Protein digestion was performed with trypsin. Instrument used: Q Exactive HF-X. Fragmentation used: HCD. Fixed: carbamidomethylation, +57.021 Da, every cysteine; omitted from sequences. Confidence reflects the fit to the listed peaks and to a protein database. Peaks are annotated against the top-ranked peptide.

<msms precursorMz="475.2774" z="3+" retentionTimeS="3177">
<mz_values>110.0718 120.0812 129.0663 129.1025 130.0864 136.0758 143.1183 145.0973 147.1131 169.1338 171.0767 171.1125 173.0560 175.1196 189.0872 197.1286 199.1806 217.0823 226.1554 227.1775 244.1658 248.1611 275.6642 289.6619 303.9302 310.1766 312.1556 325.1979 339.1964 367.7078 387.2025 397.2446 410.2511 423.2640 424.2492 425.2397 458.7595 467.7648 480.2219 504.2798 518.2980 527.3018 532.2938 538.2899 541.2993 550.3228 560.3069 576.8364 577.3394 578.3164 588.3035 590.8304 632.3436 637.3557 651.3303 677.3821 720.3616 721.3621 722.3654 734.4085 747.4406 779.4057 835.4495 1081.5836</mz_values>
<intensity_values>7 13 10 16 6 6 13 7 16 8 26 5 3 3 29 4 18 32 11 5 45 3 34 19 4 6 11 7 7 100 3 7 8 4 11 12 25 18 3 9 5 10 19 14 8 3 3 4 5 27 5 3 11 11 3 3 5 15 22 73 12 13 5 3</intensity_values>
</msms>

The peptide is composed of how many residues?
13 residues long.

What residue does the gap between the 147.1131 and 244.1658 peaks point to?
It works out to 97.0527, which fits proline (P) (residue mass 97.0528).

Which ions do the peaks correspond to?
y1 +K at 147.11, y2 +P at 244.17, y5 +SFV at 577.34, y7 +GI at 747.44, b5 at 578.32, b5 2+ at 289.66, b6 +V at 677.38, b6 2+ at 339.20, b7 +G at 734.41, b7 2+ at 367.71, b8 2+ +I at 424.25, b9 2+ +S at 467.76, b10 +F at 1081.58, b10 2+ at 541.30, b11 2+ +V at 590.83, y1-H2O at 129.10, y1-NH3 at 130.09, y2-H2O at 226.16, b5-H2O at 560.31, b9-H2O 2+ at 458.76, b10-H2O 2+ at 532.29, a5 at 550.32, int GI-CO at 143.12, int VP-CO at 169.13, int GI at 171.11, int VP at 197.13, Imm-H at 110.07, Imm-F at 120.08

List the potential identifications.
LRNGHVGISFVPK
Estimated confidence: firm, 99%
Runners-up: none

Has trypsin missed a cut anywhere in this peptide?
The count is 1, after R2.